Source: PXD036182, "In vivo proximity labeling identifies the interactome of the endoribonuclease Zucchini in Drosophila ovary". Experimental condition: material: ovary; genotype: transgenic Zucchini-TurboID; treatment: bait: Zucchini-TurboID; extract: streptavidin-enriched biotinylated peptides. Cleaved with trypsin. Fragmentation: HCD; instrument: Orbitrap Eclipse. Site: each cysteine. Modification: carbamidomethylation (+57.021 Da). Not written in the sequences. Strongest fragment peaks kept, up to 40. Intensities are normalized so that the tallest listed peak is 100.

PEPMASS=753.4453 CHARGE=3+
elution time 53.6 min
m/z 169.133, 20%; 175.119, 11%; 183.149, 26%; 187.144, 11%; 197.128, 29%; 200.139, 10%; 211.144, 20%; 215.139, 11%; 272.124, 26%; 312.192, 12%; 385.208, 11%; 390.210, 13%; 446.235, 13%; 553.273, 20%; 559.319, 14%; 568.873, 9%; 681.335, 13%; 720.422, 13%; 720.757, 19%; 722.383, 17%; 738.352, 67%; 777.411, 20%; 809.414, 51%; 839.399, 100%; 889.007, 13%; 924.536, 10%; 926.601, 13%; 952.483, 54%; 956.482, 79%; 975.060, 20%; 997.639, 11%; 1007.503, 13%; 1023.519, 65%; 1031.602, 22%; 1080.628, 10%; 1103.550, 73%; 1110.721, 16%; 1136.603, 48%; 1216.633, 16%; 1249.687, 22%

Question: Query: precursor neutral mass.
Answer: 2257.314 Da = 3 × (m/z − 1.00728).

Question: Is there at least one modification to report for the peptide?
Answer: No modification to report.

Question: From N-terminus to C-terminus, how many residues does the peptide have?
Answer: Number of residues: 22.

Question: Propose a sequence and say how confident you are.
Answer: {"VPLTSALKAKILALTGQYGTGR": "near certain"}

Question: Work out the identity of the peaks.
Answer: {"169.133": "a2", "175.119": "y1", "183.149": "internal PL-CO", "187.144": "internal LT-CO", "197.128": "b2", "200.139": "internal KA", "211.144": "internal PL", "215.139": "internal LT", "312.192": "internal PLT", "390.210": "y4", "553.273": "y5", "681.335": "y6", "720.422": "y21(3+)", "720.757": "y21(3+)+i", "738.352": "y7", "839.399": "y8", "924.536": "y18(2+)", "952.483": "y9", "975.060": "y19(2+)", "1023.519": "y10", "1031.602": "y20(2+)", "1136.603": "y11", "1249.687": "y12"}